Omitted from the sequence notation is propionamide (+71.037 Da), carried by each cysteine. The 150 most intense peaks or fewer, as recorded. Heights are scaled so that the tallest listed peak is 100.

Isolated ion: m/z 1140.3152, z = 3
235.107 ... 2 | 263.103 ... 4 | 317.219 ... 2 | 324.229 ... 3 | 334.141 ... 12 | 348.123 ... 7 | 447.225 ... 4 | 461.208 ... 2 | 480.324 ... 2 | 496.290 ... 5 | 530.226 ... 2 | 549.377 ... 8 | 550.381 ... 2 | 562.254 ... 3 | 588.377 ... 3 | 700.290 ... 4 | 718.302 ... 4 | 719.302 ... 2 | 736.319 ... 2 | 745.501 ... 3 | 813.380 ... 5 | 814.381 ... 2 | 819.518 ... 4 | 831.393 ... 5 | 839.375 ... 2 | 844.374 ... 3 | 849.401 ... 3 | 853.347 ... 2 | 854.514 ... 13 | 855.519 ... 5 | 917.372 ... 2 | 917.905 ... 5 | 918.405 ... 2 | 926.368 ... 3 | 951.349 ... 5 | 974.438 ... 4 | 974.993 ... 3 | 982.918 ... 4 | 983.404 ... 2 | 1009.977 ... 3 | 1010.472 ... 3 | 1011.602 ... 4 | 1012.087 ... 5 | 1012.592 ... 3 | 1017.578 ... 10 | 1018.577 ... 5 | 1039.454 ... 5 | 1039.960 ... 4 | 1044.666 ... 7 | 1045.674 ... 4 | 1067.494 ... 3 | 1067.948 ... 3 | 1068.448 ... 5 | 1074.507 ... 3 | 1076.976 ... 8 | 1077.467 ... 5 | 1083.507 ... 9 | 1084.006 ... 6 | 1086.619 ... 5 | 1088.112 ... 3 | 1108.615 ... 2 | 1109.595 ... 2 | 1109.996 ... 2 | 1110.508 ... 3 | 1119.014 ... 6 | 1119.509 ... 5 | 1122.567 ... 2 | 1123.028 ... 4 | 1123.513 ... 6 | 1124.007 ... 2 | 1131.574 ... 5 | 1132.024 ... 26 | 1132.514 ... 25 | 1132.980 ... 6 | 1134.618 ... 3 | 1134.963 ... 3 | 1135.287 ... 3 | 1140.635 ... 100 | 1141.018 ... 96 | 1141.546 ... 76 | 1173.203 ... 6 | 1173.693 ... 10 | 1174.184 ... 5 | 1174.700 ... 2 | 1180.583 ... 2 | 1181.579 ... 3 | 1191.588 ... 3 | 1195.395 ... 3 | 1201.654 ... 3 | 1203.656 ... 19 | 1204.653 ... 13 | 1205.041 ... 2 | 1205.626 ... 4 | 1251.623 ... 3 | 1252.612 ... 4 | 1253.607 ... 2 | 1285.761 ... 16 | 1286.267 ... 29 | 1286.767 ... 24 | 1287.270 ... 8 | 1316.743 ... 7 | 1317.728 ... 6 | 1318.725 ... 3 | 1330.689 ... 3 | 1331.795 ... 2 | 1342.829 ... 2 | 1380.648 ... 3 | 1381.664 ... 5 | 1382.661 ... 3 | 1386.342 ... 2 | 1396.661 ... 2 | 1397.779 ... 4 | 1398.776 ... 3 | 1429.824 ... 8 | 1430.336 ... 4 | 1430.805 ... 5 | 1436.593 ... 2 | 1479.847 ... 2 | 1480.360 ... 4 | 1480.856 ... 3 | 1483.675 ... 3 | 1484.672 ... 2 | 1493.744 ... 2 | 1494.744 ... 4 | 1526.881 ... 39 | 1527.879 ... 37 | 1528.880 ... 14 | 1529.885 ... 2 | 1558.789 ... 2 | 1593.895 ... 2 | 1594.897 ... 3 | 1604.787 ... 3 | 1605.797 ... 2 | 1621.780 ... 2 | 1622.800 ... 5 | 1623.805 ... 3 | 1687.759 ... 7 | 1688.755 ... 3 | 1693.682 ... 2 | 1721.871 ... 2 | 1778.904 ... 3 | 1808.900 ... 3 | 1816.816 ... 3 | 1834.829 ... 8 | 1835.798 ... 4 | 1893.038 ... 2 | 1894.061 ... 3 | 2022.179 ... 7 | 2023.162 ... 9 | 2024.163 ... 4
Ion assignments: 324.23 [int. PLL], 348.12 [b_3], 461.21 [b_4], 496.29 [int. PVGNK], 549.38 [int. PKPLL], 550.38 [int. PKPLL M+1], 562.25 [b_5], 718.30 [b_7-H2O], 719.30 [b_7-H2O M+1], 736.32 [b_7], 831.39 [b_8-H2O], 849.40 [b_8], 854.51 [y_7], 855.52 [y_7 M+1], 1017.58 [y_8], 1018.58 [y_8 M+1], 1134.62 [p-NH3+++], 1173.20 [y_20++], 1203.66 [y_9], 1204.65 [y_9 M+1], 1285.76 [y_22++], 1286.27 [y_22++ M+1], 1286.77 [y_22++ M+2], 1287.27 [y_22++ M+3], 1316.74 [y_10], 1397.78 [b_13], 1398.78 [b_13 M+1], 1429.82 [y_11], 1479.85 [y_26++], 1480.36 [y_26++ M+1], 1480.86 [y_26++ M+2], 1526.88 [y_12], 1527.88 [y_12 M+1], 1528.88 [y_12 M+2], 1529.89 [y_12 M+3], 1593.90 [b_15], 1594.90 [b_15 M+1], 1893.04 [b_18], 2022.18 [y_17]
Matches:
1. MTDLTSSIPKPLLPVGNKPLIWYPLNLLER, 90%
Mods: none
Calculated monoisotopic mass: 3417.9098 Da
Explained intensity: 32%
From protein: Translation initiation factor eIF2B subunit gamma (EIF2B3, Q9NR50)
Protein positions: 16-45
Species: Homo sapiens
Measured neutral mass: 3417.924 Da
Order not fixed by the main ion series: M1-D3, P9-K10, P11-L13, P14-V15, G16-K18, P24-R30

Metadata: Sample species: Homo sapiens. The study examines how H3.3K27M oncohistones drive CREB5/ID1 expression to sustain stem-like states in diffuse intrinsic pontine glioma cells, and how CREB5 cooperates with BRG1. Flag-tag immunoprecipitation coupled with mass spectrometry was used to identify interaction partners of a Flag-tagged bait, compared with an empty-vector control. Whole-cell lysates of DIPG cells immunoprecipitated with anti-Flag affinity gel, eluates run on SDS-PAGE, Coomassie-stained bands excised, in-gel digested and analysed by LC-MS/MS on a Q Exactive HF; database search against human UniProt at 1% FDR. Experimental condition: material: anti-Flag immunoprecipitate from whole-cell lysate; extract: Flag affinity pull-down, SDS-PAGE gel bands. Cleaved with trypsin. Note that the data were acquired on Q Exactive HF with HCD fragmentation.